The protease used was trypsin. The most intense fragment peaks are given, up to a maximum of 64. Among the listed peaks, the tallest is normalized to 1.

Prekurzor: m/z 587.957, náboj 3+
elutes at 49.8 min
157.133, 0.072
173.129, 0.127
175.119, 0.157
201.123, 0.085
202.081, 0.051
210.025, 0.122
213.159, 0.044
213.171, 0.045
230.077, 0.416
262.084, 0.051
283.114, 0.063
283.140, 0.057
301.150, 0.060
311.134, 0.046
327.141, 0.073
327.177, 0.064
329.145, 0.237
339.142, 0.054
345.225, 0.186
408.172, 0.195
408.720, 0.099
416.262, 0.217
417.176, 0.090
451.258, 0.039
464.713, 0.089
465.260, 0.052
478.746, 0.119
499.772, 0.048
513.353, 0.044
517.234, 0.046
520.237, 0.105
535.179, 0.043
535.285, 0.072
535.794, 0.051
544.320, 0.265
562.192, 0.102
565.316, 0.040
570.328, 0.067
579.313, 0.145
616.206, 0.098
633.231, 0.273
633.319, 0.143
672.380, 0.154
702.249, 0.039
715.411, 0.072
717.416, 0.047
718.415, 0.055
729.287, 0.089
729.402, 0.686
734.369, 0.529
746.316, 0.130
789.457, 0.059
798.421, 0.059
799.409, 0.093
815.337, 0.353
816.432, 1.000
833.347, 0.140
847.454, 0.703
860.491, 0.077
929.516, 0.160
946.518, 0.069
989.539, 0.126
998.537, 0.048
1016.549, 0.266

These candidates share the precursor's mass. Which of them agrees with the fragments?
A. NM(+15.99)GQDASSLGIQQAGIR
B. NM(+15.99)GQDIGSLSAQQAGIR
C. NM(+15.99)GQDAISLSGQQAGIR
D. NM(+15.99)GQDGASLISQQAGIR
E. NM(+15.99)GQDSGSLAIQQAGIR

C; NM(+15.99)GQDAISLSGQQAGIR. b and y ions matched: 9 for A, 7 for B, 17 for C, 7 for D and 7 for E.

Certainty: 0.99
Assigned peaks: 173.13 internal-IS-CO; 175.12 y(1); 201.12 internal-IS; 262.08 b(2); 345.23 y(3); 408.72 y(8)²⁺; 416.26 y(4); 465.26 y(9)²⁺; 499.77 y(10)-H2O²⁺; 544.32 y(5); 562.19 b(5); 565.32 y(11)²⁺; 616.21 b(6)-NH3; 633.23 b(6); 672.38 y(6); 729.29 b(7)-NH3; 729.40 y(7); 746.32 b(7); 798.42 y(8)-H2O; 799.41 y(8)-NH3; 815.34 b(8)-H2O; 816.43 y(8); 833.35 b(8); 929.52 y(9); 998.54 y(10)-H2O; 1016.55 y(10)